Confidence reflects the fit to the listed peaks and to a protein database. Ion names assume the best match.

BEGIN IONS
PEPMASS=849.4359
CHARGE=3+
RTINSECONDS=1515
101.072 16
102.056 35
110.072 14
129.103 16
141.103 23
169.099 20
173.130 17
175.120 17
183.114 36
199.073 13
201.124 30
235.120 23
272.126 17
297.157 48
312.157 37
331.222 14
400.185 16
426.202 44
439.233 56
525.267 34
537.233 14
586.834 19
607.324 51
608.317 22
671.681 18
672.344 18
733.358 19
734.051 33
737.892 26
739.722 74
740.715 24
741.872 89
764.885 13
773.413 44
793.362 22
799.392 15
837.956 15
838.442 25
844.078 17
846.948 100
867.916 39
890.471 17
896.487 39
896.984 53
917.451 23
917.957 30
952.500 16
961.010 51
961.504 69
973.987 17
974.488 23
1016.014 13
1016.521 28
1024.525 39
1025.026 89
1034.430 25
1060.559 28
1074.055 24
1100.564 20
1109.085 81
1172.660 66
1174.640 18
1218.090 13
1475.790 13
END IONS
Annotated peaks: 741.872 y12^2+ | 1025.026 y17^2+ isotope | 1024.525 y17^2+ | 867.916 y14^2+ | 102.056 imm. E | 917.957 y15^2+ isotope | 1016.521 y17-NH3^2+ isotope | 1074.055 y18^2+ | 974.488 y16^2+ isotope | 917.451 y15^2+ | 733.358 y12-NH3^2+ | 175.120 y1 | 973.987 y16^2+ | 272.126 b3 | 890.471 y7-H2O | 101.072 imm. Q | 400.185 b4 | 799.392 y13^2+ | 110.072 imm. H | 331.222 y2 | 1016.014 y17-NH3^2+
Peptide: DGVQVTLVHDPENPHFMALDRR (very likely)
Formula: C110H172N34O34S
Calculated monoisotopic mass: 2545.2496 Da
Precursor error: +14.2 ppm
Backbone bonds with an ion: 10 of 21
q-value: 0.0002
Source protein: D-alanine--D-alanine ligase (ddl, A0A8S0VXI6)
Position in protein: 76-97
Organism: Acididesulfobacillus acetoxydans
Measured neutral mass: 2545.286 Da
Order not shown by the fragments: D1-V3, P11-D20

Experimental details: The sample derives from Acididesulfobacillus acetoxydans. The sample: strain: DSM 29876; material: cells; medium: anoxic basal medium with glycerol and yeast extract; time: mid-exponential phase; treatment: nitrate as electron acceptor (20 mM nitrate). The enzyme used for digestion was trypsin. Instrument and fragmentation method: Orbitrap Exploris 480, HCD.